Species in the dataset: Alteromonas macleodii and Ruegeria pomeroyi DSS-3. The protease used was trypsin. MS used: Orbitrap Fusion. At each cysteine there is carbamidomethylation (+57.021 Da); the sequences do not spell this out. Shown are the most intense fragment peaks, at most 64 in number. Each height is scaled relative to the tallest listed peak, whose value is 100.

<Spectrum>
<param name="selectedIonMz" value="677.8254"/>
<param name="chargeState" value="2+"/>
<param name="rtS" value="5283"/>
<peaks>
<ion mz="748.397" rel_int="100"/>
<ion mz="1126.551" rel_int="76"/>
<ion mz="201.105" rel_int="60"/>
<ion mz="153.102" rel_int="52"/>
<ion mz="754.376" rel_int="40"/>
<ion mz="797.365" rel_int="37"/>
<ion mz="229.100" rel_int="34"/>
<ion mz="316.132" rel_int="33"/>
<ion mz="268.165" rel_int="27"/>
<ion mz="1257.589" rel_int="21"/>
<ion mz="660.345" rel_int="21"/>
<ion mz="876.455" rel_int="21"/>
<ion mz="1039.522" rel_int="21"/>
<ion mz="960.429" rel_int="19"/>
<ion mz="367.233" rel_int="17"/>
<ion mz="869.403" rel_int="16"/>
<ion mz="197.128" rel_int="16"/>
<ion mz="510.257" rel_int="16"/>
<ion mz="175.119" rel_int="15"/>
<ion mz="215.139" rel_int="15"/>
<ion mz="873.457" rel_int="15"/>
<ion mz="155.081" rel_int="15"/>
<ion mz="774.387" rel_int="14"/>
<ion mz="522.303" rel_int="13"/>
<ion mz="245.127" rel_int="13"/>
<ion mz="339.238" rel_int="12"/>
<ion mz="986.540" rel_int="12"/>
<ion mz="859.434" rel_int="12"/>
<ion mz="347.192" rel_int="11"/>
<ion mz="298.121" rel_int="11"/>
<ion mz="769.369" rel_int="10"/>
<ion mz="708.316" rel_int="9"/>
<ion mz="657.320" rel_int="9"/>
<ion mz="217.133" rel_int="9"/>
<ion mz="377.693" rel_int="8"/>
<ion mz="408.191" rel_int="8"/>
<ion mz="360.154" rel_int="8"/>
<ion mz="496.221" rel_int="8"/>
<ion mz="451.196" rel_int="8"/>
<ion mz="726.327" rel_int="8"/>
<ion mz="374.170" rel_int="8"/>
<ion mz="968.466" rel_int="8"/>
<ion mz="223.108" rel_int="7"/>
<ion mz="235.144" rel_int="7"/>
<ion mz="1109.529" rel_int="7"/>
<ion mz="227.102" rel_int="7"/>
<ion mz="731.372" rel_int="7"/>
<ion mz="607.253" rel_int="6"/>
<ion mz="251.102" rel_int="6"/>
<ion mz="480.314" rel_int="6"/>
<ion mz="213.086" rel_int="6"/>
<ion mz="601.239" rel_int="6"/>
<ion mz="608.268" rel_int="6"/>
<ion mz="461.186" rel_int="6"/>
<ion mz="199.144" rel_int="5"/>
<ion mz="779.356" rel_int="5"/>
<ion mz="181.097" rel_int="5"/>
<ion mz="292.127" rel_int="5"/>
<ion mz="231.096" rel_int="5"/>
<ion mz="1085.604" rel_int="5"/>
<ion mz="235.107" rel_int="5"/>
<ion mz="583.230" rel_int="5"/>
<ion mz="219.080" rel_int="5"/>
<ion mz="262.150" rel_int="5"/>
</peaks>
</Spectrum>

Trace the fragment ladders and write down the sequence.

With a charge of 2+, the precursor at m/z 677.8254 amounts to 1353.636 Da as a neutral molecule.

The y ladder begins at 19.018 (water plus a proton) and is read from the C-terminus:
y1 175.119: +156.101 = R
y2 262.150: +87.031 = S
y4 522.303: +260.153 = a gap consistent with F + L/I
y6 748.397: +226.094 = a gap consistent with E + P
y7 876.455: +128.058 = Q
y8 1039.522: +163.067 = Y
y9 1126.551: +87.029 = S
y10 1257.589: +131.038 = M
From the final y ion to the whole peptide (MH+): 97.05 = P

b series, N-terminal end first, starting from the mass of a proton (1.007):
b2 229.100: +228.093 = a gap consistent with D + L/I, or E + V, or M + P, or N + N
b3 316.132: +87.032 = S
b5 607.253: +291.121 = a gap consistent with Q + Y

What the steps support is PMSYQ{226.094}{260.153}SR; they leave the rest open.

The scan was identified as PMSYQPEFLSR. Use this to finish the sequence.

226.094: PE, 226.095 by calculation
260.153: FL, 260.152 by calculation
Total: 1353.639 Da calculated, 1353.636 Da from the precursor.

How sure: near certain
Assignments: 175.119 -> y1 | 262.150 -> y2 | 522.303 -> y4 | 748.397 -> y6 | 876.455 -> y7 | 1039.522 -> y8 | 1126.551 -> y9 | 1257.589 -> y10 | 229.100 -> b2 | 316.132 -> b3 | 607.253 -> b5 | 245.127 -> y2-NH3 | 731.372 -> y6-NH3 | 859.434 -> y7-NH3 | 1109.529 -> y9-NH3 | 298.121 -> b3-H2O | 461.186 -> b4-H2O | 201.105 -> a2 | 219.080 -> internal MS | 223.108 -> internal SY-CO | 227.102 -> internal PE | 251.102 -> internal SY | 292.127 -> internal YQ | 374.170 -> internal PEF